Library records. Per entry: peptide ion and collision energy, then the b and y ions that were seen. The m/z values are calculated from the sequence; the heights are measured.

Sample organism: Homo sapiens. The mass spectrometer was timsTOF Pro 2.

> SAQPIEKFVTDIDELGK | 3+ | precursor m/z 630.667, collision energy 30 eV
204.134 87 y2
287.135 50 b3
384.188 44 b4
446.261 16 y4
500.777 27 b9 2+
551.301 74 b10 2+
561.288 44 y5
626.314 42 b6
632.843 100 y11 2+
674.372 44 y6
697.364 59 y12 2+
754.409 42 b7
789.399 39 y7
802.432 95 y14 2+
843.933 13 b15 2+
890.447 56 y8
989.515 18 y9
1000.546 74 b9
1136.583 49 y10
1216.621 36 b11
1264.678 19 y11
1393.721 16 y12

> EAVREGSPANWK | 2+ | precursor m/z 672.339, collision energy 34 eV
333.192 92 y2
447.235 100 y3
615.325 88 y5
702.357 68 y6
729.353 8 b7
759.378 59 y7
826.405 41 b8
888.421 60 y8
897.442 31 b9
1011.485 92 b10
1044.522 62 y9
1197.565 76 b11

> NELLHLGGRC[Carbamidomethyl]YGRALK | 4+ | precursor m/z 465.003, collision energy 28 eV
244.171 23 y4 2+
357.177 42 b3
569.301 100 y10 2+
625.843 79 y11 2+
657.325 36 b11 2+
685.835 52 b12 2+
694.372 44 y12 2+
707.420 48 y6
750.914 59 y13 2+
867.451 37 y7
1023.552 28 y8
1137.595 7 y10
1250.679 26 y11

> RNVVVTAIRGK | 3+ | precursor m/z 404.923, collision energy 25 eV
271.151 44 b2
360.235 100 y3
370.220 78 b3
469.288 88 b4
473.319 38 y4
544.357 27 y5
568.357 34 b5
645.404 60 y6
669.404 25 b6
744.473 47 y7
843.541 33 y8
1009.627 26 b9

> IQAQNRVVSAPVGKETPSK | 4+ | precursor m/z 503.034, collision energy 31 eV
234.145 13 y2
242.150 47 b2
331.198 55 y3
423.240 59 y8 2+
432.245 36 y4
471.766 61 y9 2+
550.801 65 y11 2+
555.289 43 b5
561.288 31 y5
689.383 33 y6
711.390 19 b6
746.404 100 y7
810.458 22 b7
845.473 38 y8
884.489 21 y17 2+
942.525 5 y9
996.559 44 b9
1013.563 29 y10
1100.595 25 y11

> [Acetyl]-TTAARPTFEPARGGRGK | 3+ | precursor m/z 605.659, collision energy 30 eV
399.738 80 y8 2+
474.278 57 y5
509.254 15 b9 2+
543.289 34 b5
557.780 28 b10 2+
636.844 100 y12 2+
671.349 94 b12 2+
741.389 70 b7
806.421 38 b15 2+
1017.500 50 b9

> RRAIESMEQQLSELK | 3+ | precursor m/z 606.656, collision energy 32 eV
260.197 84 y2
313.690 95 b5 2+
389.239 51 y3
422.727 70 b7 2+
476.271 50 y4
487.248 64 b8 2+
487.761 57 y8 2+
551.277 27 b9 2+
589.356 33 y5
615.306 59 b10 2+
661.319 6 y11 2+
671.848 70 b11 2+
715.364 100 b12 2+
717.414 41 y6
779.886 65 b13 2+
831.430 74 y14 2+
836.428 61 b14 2+
844.446 24 b7
845.473 42 y7
973.488 35 b8
974.515 23 y8
1101.547 28 b9
1192.588 37 y10
1342.690 32 b11

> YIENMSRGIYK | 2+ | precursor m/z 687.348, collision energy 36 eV
277.155 85 b2
310.176 100 y2
406.197 35 b3
723.415 45 y6
854.455 26 y7
951.435 39 b8
968.498 50 y8
1064.519 24 b9
1097.541 74 y9
1210.625 4 y10
1227.583 30 b10

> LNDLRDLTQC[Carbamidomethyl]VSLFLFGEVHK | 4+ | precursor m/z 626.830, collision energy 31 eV
358.690 100 y6 2+
415.232 67 y7 2+
569.304 33 y5
716.373 66 y6
727.373 31 b6
782.403 52 y13 2+
829.457 36 y7
840.457 29 b7
889.469 43 y15 2+
941.505 22 b8
976.525 30 y8
1069.564 35 b9
1089.609 45 y9
1176.641 7 y10
1275.710 26 y11

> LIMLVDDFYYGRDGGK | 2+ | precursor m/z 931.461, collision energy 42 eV
227.175 83 b2
261.156 50 y3
358.216 42 b3
471.300 100 b4
570.368 20 b5
589.305 59 y6
685.395 62 b6
752.369 52 y7
800.422 79 b7
915.432 81 y8
947.491 98 b8
1062.500 70 y9
1177.527 68 y10
1292.554 63 y11
1391.623 45 y12
1504.707 50 y13
1635.747 85 y14

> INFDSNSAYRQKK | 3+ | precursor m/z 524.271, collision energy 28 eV
228.134 2 b2
497.775 30 y8 2+
541.291 35 y9 2+
584.773 23 b10 2+
598.805 34 y10 2+
672.339 69 y11 2+
712.849 28 b12 2+
722.431 11 y5
729.360 100 y12 2+
793.468 12 y6
880.500 6 y7
994.543 24 y8
1081.575 13 y9
1196.602 24 y10
1296.597 12 b11

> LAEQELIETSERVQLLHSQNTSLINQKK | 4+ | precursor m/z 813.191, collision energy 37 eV
442.230 63 b4
517.309 68 y4
571.272 83 b5
587.333 100 y10 2+
630.393 76 y5
684.356 41 b6
830.509 69 y7
926.026 68 y16 2+
926.483 71 b8
931.557 43 y8
1283.701 20 y22 2+

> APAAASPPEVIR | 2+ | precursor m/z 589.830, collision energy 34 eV
240.134 76 b3
311.171 22 b4
382.208 47 b5
469.241 100 b6
613.367 86 y5
710.420 96 y6
797.452 72 y7
868.489 60 y8